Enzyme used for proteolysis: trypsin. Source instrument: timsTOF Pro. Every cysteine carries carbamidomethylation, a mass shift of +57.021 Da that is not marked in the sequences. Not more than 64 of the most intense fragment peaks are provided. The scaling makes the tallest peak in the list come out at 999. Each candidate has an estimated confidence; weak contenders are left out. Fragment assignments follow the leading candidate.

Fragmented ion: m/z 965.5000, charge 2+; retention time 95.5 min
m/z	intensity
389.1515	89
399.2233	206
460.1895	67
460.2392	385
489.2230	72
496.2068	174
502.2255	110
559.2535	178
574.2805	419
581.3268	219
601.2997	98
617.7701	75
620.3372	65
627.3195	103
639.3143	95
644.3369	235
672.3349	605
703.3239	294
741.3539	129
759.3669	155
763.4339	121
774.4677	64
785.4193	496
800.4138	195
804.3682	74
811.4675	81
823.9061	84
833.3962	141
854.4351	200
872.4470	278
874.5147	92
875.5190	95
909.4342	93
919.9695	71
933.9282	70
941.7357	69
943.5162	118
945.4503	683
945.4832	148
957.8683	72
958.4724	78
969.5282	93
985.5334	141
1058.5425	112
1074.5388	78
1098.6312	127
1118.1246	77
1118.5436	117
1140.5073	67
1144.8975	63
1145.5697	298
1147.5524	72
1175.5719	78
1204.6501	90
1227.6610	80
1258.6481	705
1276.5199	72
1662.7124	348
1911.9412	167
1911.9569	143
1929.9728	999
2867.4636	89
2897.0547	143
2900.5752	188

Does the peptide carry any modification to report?
No reportable modification.

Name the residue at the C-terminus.
Lysine [K].

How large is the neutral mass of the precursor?
The expression (m/z − 1.00728) × 2 evaluates to 1928.985 Da.

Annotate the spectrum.
y4 460.2392, y5 574.2805, y6 703.3239, y8 945.4503, y9 1058.5425, y10 1145.5697, y11 1258.6481, y14^2+ 823.9061, b4 399.2233, b5 559.2535, b6 672.3349, b7 785.4193, b8 872.4470, b9 985.5334, b10 1098.6312, b11 1227.6610, b8-H2O 854.4351, precursor 1929.9728

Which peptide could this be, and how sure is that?
- AIVDCIISIIEENPESK | high

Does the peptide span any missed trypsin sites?
No missed sites.

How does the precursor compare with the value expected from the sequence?
The mass error is +4.6 ppm, as the calculated m/z is 965.4955.